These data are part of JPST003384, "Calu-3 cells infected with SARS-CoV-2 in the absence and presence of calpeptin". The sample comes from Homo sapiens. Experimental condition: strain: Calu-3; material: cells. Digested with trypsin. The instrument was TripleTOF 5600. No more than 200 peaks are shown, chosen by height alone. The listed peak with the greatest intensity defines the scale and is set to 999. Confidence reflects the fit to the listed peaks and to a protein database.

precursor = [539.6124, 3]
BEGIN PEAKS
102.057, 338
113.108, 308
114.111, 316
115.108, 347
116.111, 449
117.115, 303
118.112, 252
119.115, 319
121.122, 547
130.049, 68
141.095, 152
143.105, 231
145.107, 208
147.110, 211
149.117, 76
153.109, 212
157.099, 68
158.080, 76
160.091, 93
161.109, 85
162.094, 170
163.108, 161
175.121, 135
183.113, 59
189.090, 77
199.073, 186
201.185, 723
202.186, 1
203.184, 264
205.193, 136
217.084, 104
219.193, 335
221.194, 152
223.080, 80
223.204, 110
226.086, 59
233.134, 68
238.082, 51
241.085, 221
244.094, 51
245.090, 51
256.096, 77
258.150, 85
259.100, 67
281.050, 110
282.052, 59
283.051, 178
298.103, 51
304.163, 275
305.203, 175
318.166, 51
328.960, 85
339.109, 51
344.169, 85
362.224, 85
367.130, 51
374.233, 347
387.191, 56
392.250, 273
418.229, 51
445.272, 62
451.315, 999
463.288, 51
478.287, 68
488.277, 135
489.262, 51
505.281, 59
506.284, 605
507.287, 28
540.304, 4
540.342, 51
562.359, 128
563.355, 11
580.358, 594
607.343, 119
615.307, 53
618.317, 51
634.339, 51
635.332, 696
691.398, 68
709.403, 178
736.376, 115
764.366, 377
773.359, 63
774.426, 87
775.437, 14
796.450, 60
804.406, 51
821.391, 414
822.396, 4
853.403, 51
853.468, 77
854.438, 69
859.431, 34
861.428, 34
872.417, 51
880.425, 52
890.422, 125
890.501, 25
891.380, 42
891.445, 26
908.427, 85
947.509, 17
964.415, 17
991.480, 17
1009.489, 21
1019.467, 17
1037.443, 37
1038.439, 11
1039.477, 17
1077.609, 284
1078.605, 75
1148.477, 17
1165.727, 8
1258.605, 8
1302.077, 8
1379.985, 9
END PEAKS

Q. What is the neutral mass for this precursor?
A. 1615.815 Da, where the mass equals 3 times (m/z − 1.00728).

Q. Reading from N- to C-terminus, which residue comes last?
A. K (lysine).

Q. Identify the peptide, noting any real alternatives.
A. (itraq8)-SNEEGSEEK(itraq8)
Confidence: very high, 99%

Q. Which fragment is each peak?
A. 451.315 is y1, 635.332 is b3, 506.284 is b2, 580.358 is y2, 121.122 is tag reporter, 116.111 is tag reporter, 821.391 is b5, 764.366 is b4, 115.108 is tag reporter, 119.115 is tag reporter, 114.111 is tag reporter, 113.108 is tag reporter, 117.115 is tag reporter, 392.250 is b1, 118.112 is tag reporter, 709.403 is y3, 488.277 is b2-H2O, 562.359 is y2-H2O, 890.422 is b6-H2O, 607.343 is a3, 736.376 is a4, 908.427 is b6, 853.468 is y5, 478.287 is a2, 691.398 is y3-H2O, 796.450 is y4, 489.262 is b2-NH3, 418.229 is y5-H2O++, 507.287 is b2 iso1, 1019.467 is b7-H2O, 822.396 is b5 iso1